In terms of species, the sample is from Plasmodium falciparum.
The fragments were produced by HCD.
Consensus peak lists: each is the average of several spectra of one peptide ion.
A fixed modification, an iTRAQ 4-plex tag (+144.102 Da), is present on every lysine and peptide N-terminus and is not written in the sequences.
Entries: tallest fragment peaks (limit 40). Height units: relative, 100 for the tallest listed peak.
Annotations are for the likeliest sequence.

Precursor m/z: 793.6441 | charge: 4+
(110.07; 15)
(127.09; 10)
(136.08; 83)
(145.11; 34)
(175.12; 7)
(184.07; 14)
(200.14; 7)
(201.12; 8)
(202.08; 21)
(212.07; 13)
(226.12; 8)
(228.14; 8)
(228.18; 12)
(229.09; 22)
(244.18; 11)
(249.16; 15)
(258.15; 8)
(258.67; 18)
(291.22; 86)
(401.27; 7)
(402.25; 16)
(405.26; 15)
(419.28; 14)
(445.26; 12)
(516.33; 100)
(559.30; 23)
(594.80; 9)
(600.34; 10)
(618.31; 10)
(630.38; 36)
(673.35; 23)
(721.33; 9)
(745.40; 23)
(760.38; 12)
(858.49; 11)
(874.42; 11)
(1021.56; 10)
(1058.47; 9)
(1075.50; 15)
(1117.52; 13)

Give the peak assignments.
m/z 516.33: y3
m/z 291.22: y1
m/z 136.08: Imm-Y
m/z 630.38: y4
m/z 145.11: tag ion
m/z 559.30: b4
m/z 673.35: b5
m/z 745.40: y5
m/z 229.09: internal NN
m/z 202.08: internal SN
m/z 258.67: y3^2+
m/z 402.25: y2-NH3
m/z 1075.50: b9
m/z 184.07: internal SN-H2O
m/z 419.28: y2
m/z 445.26: b3
m/z 760.38: b6
m/z 858.49: y6
m/z 244.18: b1
m/z 874.42: b7
m/z 1021.56: y7
m/z 1058.47: b9-NH3
m/z 228.14: internal NI
m/z 258.15: internal SLG
m/z 226.12: internal PQ
m/z 201.12: internal IS
m/z 401.27: y2-H2O
m/z 200.14: internal NI-CO

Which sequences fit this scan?
VSNNNSNSNISNNNYSLGLYIDNPQK (99%)

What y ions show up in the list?
y1, y2, y3, y4, y5, y6 and y7.

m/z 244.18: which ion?
The peak at m/z 244.18 is b1: the first residue (V), charge 1+.

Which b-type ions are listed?
b1, b3, b4, b5, b6, b7 and b9.